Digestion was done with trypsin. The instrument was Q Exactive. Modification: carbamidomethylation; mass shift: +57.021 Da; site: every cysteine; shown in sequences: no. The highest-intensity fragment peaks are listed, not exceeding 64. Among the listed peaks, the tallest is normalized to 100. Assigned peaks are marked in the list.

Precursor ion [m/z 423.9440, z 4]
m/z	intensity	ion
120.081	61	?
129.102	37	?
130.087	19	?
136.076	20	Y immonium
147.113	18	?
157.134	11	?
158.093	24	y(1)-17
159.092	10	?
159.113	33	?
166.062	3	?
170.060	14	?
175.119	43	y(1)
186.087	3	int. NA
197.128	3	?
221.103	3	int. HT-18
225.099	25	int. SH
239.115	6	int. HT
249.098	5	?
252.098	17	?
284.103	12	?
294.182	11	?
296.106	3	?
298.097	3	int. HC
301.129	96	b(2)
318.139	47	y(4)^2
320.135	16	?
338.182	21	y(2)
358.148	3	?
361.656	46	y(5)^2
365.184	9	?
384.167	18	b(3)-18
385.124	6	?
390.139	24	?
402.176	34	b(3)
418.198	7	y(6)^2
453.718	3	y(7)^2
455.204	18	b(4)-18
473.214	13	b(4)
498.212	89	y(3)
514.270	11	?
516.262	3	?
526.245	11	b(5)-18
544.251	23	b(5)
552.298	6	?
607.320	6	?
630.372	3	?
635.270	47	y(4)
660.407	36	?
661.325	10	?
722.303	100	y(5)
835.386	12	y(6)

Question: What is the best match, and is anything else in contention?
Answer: YHTAAENALSHCYR, 99%